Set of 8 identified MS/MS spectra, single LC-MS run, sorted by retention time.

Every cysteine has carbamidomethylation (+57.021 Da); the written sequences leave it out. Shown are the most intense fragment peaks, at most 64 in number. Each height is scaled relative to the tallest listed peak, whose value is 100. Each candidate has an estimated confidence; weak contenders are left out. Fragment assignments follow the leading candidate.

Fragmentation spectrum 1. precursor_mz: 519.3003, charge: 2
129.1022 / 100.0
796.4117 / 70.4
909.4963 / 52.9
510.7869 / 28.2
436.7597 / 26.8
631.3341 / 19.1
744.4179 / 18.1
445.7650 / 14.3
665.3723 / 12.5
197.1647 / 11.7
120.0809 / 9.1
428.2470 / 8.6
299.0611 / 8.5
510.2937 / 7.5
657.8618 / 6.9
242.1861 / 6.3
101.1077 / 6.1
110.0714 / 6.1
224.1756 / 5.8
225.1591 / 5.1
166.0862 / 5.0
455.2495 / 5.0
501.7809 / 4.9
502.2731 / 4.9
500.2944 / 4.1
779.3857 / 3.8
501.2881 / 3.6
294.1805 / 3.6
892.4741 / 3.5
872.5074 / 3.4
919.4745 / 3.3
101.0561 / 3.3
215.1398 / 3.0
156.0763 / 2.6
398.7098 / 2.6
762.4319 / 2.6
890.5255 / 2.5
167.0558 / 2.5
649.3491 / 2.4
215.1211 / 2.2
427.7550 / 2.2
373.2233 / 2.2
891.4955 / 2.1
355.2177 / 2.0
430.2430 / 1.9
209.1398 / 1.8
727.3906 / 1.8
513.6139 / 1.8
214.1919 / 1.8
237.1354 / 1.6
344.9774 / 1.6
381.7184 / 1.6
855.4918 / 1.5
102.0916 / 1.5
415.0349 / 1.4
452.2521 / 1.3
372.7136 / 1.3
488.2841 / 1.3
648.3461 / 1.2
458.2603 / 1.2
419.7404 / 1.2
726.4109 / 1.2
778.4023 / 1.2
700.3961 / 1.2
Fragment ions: y1 (166.0862), y2 (294.1805), y4 (452.2521), y6 (665.3723), y7 (796.4117), y7++ (398.7098), y8 (909.4963), y8++ (455.2495), b2 (242.1861), b3 (373.2233), b4 (430.2430), b7 (744.4179), b7++ (372.7136), b8 (872.5074), b8++ (436.7597), y6-NH3 (648.3461), y7-H2O (778.4023), y7-NH3 (779.3857), y8-NH3 (892.4741), b2-H2O (224.1756), b2-NH3 (225.1591), b3-H2O (355.2177), b7-H2O (726.4109), b7-NH3 (727.3906), b8-NH3 (855.4918), b8-H2O++ (427.7550), b8-NH3++ (428.2470), a1 (101.1077), a2 (214.1919), prec-H2O++ (510.2937), prec-NH3++ (510.7869), F immonium (120.0809)
Best match: KLMGRGTKF
Posterior probability: 99%
Precursor error: +0.8 ppm | Protein's organism: Homo sapiens

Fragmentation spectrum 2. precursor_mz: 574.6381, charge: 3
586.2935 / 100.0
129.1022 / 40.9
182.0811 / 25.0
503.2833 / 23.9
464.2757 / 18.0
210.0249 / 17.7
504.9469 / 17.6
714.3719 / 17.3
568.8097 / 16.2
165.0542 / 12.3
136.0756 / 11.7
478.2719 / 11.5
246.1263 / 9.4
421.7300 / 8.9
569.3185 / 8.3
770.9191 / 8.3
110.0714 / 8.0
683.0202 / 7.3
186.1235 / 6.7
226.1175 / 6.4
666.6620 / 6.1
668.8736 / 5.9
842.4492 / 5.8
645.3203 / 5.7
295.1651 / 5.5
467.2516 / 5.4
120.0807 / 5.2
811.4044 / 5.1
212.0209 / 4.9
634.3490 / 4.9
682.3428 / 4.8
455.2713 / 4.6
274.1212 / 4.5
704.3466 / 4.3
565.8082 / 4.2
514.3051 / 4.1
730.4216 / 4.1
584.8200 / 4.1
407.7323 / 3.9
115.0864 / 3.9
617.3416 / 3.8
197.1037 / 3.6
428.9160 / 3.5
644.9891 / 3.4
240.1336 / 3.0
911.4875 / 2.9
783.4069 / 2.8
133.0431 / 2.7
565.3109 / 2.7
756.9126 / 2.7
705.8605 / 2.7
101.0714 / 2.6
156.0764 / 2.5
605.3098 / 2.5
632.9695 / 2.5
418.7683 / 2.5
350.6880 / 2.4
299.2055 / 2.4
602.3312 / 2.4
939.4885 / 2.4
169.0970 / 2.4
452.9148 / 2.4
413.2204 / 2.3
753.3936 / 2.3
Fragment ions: y1 (182.0811), y2 (295.1651), y6 (783.4069), y9++ (568.8097), b6 (586.2935), b8 (811.4044), b9 (939.4885), b11++ (584.8200), b13++ (714.3719), b14++ (770.9191), b2-NH3 (197.1037), b13-NH3++ (705.8605), Q immonium (101.0714), C(cam) immonium (133.0431), Y immonium (136.0756)
Best match: GRLGSDPQKKTVCIY
Posterior probability: 99%
Precursor error: -0.3 ppm | Protein's organism: Homo sapiens

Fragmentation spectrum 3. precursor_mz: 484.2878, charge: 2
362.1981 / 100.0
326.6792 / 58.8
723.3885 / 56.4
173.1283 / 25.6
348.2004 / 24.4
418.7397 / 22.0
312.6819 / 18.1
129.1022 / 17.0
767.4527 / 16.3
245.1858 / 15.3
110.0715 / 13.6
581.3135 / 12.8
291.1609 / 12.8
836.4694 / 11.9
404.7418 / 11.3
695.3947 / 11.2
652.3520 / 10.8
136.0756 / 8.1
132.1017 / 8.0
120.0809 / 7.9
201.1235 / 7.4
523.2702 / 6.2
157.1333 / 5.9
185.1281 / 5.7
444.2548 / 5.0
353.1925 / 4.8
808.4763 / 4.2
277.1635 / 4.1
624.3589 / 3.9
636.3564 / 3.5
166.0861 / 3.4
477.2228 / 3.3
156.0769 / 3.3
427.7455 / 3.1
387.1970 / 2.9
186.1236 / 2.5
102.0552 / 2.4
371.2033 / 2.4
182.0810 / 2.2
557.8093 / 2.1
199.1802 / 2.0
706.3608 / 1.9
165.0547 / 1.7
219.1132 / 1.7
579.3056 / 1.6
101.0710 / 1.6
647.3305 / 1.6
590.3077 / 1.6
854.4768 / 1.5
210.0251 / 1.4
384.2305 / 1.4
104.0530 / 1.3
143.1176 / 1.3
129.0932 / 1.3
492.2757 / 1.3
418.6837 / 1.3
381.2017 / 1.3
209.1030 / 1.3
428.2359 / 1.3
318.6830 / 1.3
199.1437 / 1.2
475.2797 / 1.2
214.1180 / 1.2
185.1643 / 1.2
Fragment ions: y1 (132.1017), y2 (245.1858), y7 (767.4527), y7++ (384.2305), b2 (201.1235), b4 (444.2548), b5 (581.3135), b5++ (291.1609), b6 (652.3520), b6++ (326.6792), b7 (723.3885), b7++ (362.1981), b8 (836.4694), b8++ (418.7397), b4-NH3++ (214.1180), b7-NH3 (706.3608), b7-H2O++ (353.1925), a2 (173.1283), a6 (624.3589), a7 (695.3947), a8 (808.4763), prec-H2O++ (475.2797), internal AL-CO (157.1333), internal AL (185.1281), internal HA (209.1030), internal SRH (381.2017), H immonium (110.0715)
Best match: SLSRHAALL
Posterior probability: 99%
Precursor error: -0.0 ppm | Protein's organism: Homo sapiens

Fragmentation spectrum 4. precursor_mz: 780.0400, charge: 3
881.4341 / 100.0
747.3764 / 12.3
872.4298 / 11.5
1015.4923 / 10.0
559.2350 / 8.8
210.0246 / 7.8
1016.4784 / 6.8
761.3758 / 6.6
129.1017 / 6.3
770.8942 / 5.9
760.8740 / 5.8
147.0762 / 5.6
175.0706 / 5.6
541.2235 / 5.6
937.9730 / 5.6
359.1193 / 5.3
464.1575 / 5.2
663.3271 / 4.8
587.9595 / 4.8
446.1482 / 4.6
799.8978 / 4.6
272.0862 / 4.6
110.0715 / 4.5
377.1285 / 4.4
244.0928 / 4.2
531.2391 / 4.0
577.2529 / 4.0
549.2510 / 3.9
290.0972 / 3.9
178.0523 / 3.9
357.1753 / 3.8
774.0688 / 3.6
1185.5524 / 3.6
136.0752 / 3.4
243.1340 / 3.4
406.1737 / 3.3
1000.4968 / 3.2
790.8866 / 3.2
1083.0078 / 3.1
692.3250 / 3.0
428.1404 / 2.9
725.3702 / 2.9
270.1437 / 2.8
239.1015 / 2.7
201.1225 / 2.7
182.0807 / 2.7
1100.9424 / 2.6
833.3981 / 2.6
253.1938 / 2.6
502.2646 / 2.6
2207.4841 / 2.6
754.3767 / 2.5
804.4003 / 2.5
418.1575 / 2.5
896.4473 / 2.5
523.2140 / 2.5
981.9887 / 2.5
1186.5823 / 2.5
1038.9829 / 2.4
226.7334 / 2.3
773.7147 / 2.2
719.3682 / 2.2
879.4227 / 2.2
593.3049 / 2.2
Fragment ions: y1 (182.0807), y3 (406.1737), y9 (1015.4923), y11++ (593.3049), y14++ (760.8740), y15++ (804.4003), y17++ (881.4341), y18++ (937.9730), b2 (175.0706), b4 (377.1285), b5 (464.1575), b6 (577.2529), y17-H2O++ (872.4298), b3-H2O (244.0928), b4-H2O (359.1193), b5-H2O (446.1482), b6-H2O (559.2350), a2 (147.0762), a6 (549.2510), internal SL (201.1225), internal SSD-H2O (272.0862), internal SSD (290.0972), H immonium (110.0715), Y immonium (136.0752), y14++ isotope (761.3758)
Best match: SSSDSLPGSPTHGLPARSPTHSY
Posterior probability: 90%
Precursor error: -0.2 ppm | Protein's organism: Homo sapiens

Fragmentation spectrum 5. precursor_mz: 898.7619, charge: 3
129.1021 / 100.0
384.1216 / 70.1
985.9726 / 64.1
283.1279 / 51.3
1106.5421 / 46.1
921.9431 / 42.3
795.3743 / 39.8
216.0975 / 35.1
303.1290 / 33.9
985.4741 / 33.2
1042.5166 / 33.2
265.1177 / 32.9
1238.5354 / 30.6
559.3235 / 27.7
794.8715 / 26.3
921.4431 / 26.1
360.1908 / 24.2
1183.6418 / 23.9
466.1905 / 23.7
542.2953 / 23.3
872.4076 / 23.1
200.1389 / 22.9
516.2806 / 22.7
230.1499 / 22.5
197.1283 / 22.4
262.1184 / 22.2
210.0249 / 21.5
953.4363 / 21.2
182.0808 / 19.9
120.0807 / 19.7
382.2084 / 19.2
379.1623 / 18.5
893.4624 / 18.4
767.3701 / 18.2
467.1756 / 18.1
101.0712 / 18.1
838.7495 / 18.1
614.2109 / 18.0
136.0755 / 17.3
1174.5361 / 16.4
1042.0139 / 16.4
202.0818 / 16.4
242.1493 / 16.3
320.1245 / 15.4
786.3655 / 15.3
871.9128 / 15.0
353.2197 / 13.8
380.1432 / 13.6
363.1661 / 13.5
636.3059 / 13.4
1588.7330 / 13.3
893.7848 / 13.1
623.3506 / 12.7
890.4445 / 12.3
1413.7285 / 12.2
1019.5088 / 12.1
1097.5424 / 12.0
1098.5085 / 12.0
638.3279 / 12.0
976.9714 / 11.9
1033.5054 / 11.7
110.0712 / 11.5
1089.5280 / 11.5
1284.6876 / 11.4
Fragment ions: y1 (182.0808), y2 (283.1279), y10 (1106.5421), b2 (262.1184), b3 (363.1661), b5 (638.3279), b6 (767.3701), b8 (953.4363), b14 (1588.7330), b14++ (794.8715), b16++ (871.9128), b17++ (921.4431), b18++ (985.4741), b19++ (1042.0139), y2-H2O (265.1177), y3-H2O (379.1623), y3-NH3 (380.1432), y4-H2O (466.1905), y4-NH3 (467.1756), y10-NH3 (1089.5280), b14-NH3++ (786.3655), b19-NH3++ (1033.5054), internal SNT (303.1290), internal QPGV (382.2084), internal PGVQLQ (623.3506), internal PATHTQ (636.3059), Q immonium (101.0712), H immonium (110.0712), F immonium (120.0807), Y immonium (136.0755), b14++ isotope (795.3743), b16++ isotope (872.4076), b17++ isotope (921.9431), b18++ isotope (985.9726), b19++ isotope (1042.5166)
Best match: FNTKFEGEPATHTQPGVQLQSNTY
Posterior probability: 99%
Precursor error: -3.1 ppm | Protein's organism: Homo sapiens

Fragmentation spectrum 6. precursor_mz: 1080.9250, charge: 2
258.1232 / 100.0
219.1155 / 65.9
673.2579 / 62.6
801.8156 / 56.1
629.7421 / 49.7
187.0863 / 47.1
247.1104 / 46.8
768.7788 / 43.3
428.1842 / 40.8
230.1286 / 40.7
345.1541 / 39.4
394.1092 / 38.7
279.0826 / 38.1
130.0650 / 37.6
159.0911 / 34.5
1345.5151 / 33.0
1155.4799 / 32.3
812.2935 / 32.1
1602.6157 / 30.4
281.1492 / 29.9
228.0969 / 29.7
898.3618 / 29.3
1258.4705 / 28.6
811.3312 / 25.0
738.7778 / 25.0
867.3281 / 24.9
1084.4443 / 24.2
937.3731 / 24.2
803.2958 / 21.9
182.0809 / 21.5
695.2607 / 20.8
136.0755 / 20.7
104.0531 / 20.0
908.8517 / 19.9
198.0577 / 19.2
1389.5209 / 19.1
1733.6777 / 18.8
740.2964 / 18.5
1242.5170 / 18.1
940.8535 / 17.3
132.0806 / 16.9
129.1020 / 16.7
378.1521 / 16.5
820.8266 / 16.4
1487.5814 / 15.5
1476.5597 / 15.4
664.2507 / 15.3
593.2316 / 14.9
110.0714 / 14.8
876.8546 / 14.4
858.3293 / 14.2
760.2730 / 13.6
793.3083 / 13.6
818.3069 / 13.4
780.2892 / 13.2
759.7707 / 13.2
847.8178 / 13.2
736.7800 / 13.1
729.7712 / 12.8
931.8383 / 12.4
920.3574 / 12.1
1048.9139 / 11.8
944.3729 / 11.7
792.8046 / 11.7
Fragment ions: y1 (182.0809), y2 (281.1492), y3 (428.1842), y16++ (908.8517), b2 (258.1232), b3 (345.1541), b8 (937.3731), b9 (1084.4443), b10 (1155.4799), b11 (1242.5170), b14 (1487.5814), b15 (1602.6157), b15++ (801.8156), b16 (1733.6777), b16++ (867.3281), b17++ (940.8535), y13-H2O++ (736.7800), y16-CH4SO++ (876.8546), b8-NH3 (920.3574), b15-H2O++ (792.8046), b15-NH3++ (793.3083), b16-H2O++ (858.3293), b17-H2O++ (931.8383), a2 (230.1286), internal M[Oxidation]V-CO (219.1155), internal M[Oxidation]V (247.1104), internal MM[Oxidation] (279.0826), internal MM[Oxidation]V (378.1521), internal DMM[Oxidation] (394.1092), internal PDNEH (593.2316), internal PDNEHF (740.2964), M immonium (104.0531), H immonium (110.0714), Y immonium (136.0755), W immonium (159.0911)
Best match: AWSPDNEHFASGGMDMM[Oxidation]VY
Posterior probability: 98%
Precursor error: -1.5 ppm | Protein's organism: Homo sapiens

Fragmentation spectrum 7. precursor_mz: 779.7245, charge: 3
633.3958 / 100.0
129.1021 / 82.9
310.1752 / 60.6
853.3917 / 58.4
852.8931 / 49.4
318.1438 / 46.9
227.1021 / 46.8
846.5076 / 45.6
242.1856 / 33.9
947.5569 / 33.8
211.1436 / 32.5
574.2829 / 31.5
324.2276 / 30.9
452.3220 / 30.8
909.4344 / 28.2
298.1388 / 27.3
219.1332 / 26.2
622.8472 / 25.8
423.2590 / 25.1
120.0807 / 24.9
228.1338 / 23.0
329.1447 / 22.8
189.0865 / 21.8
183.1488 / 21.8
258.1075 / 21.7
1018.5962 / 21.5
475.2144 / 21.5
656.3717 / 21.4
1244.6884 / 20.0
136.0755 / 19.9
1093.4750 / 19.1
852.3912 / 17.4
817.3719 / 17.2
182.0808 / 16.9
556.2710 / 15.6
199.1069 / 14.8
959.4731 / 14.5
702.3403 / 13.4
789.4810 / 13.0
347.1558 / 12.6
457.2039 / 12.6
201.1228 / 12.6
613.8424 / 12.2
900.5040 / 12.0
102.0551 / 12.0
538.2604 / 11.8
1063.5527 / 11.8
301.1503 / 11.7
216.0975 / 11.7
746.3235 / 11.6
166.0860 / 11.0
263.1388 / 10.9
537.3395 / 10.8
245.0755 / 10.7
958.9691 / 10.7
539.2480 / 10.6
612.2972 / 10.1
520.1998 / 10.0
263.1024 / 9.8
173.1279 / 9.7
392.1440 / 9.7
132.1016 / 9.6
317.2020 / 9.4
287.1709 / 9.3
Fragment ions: y1 (182.0808), y2 (310.1752), y3 (423.2590), y5 (633.3958), y5++ (317.2020), y7 (789.4810), y8 (846.5076), y9 (947.5569), y10 (1018.5962), y12 (1244.6884), y12++ (622.8472), b4 (347.1558), b5 (475.2144), b6 (574.2829), b7 (702.3403), b10 (1093.4750), y12-H2O++ (613.8424), b3-H2O (258.1075), b4-H2O (329.1447), b5-H2O (457.2039), b6-H2O (556.2710), internal PI-CO (183.1488), internal ST (189.0865), internal EP-CO (199.1069), internal PI (211.1436), internal TGG (216.0975), internal EP (227.1021), internal QV (228.1338), internal LK (242.1856), internal DE (245.0755), internal FD (263.1024), internal PEA (298.1388), internal TAQ (301.1503), internal PIL (324.2276), internal FDE (392.1440), internal PILK (452.3220), internal QFDE (520.1998), E immonium (102.0551), F immonium (120.0807), Y immonium (136.0755)
Best match: SSTAQVQFDEPEATGGVPILKY
Posterior probability: 99%
Precursor error: -0.8 ppm | Protein's organism: Homo sapiens

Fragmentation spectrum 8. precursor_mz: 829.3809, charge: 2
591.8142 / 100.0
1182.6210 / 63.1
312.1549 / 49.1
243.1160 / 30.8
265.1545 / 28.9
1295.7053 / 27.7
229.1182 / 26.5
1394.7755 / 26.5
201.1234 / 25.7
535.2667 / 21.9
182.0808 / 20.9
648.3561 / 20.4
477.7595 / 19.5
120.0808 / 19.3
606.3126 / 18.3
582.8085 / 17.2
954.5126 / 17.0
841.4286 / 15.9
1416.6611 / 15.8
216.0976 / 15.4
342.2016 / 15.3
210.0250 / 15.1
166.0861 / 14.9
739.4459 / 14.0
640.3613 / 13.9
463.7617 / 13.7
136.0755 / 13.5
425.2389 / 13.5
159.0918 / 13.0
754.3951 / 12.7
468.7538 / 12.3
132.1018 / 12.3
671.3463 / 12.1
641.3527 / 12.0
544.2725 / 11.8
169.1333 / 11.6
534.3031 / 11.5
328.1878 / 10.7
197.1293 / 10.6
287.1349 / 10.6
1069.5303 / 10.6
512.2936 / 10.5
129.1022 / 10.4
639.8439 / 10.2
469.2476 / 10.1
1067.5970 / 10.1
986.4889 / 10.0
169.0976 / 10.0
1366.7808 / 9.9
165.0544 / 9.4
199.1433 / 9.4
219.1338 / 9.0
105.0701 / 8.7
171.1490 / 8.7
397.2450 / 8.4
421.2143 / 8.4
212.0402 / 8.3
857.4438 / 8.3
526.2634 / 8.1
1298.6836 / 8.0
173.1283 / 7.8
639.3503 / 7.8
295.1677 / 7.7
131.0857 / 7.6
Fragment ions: y1 (182.0808), y2 (295.1677), y5 (606.3126), b2 (216.0976), b3 (287.1349), Y immonium (136.0755), W immonium (159.0918)
Best match: NTAVADYWMPVDLY
Posterior probability: 90%
Precursor error: -1.3 ppm | Protein's organism: Homo sapiens

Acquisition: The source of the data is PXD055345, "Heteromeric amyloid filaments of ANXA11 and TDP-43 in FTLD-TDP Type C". Sample organism: Homo sapiens. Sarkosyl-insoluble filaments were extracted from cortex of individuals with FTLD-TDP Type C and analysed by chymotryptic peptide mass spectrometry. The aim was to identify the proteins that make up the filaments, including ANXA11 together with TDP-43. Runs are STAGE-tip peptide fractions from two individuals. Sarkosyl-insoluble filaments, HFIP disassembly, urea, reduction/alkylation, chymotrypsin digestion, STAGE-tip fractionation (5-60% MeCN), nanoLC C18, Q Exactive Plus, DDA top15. Sample conditions: material: prefrontal cortex, sarkosyl-insoluble filament extract; clinical group: FTLD-TDP type C; extract: sarkosyl-insoluble, chymotrypsin digest; fraction: 4. Protein cleavage by chymotrypsin. The spectra come from Q Exactive Plus, and fragmentation was by HCD.